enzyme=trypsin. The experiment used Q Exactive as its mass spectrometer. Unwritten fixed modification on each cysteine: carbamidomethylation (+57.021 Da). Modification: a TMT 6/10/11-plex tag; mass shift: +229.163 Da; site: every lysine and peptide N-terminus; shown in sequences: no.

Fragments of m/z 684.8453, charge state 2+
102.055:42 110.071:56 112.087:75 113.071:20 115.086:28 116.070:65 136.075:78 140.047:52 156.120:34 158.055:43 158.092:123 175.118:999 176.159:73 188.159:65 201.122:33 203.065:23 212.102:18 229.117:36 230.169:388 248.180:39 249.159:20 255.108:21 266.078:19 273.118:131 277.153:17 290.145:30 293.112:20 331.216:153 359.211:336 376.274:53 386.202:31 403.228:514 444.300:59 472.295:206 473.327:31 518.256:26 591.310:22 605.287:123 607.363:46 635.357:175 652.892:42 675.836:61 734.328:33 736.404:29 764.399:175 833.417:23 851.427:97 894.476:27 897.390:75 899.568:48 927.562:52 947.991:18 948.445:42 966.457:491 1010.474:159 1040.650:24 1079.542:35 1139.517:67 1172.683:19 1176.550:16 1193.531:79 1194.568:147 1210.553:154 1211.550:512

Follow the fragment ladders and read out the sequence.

The precursor at m/z 684.8453, charge 2+, has a neutral mass of 1367.676 Da.

y series, reading in from the C-terminus, initial value water plus a proton (19.018):
y1 175.118: +156.100 = R
y2 290.145: +115.027 = D
y3 403.228: +113.083 = L/I
y4 518.256: +115.028 = D
y5 605.287: +87.031 = S
y6 734.328: +129.041 = E
y7 897.390: +163.062 = Y
y8 1010.474: +113.084 = L/I
Gap between the last y ion and the whole peptide (MH+): 358.21 = E with the terminal +229.16

b series (read from the N-terminus; start 1.007, a proton):
b1 359.211: +358.204 = E with the terminal +229.16
b2 472.295: +113.084 = L/I
b3 635.357: +163.062 = Y
b4 764.399: +129.042 = E
b5 851.427: +87.028 = S
b6 966.457: +115.030 = D
b7 1079.542: +113.085 = L/I
b8 1194.568: +115.026 = D
From the last b ion to the whole peptide (MH+ - H2O): 156.10 = R

The peptide assignment is ELYESDLDR, for which the calculated mass is 1367.677 Da. Telling L from I takes more than these masses.

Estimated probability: 0.99
Fragment matches: 175.118: y1; 290.145: y2; 403.228: y3; 518.256: y4; 605.287: y5; 734.328: y6; 897.390: y7; 1010.474: y8; 359.211: b1; 472.295: b2; 635.357: b3; 764.399: b4; 851.427: b5; 966.457: b6; 1079.542: b7; 1194.568: b8; 158.092: y1-17; 273.118: y2-17; 386.202: y3-17; 833.417: b5-18; 948.445: b6-18; 1176.550: b8-18; 331.216: a1; 444.300: a2; 607.363: a3; 736.404: a4; 675.836: prec-18^2; 201.122: DL-28 internal; 203.065: SD internal; 229.117: DL internal; 249.159: LY-28 internal; 277.153: LY internal; 293.112: YE internal; 102.055: Imm-E; 112.087: Imm-R-17; 136.075: Imm-Y; 230.169: whole tag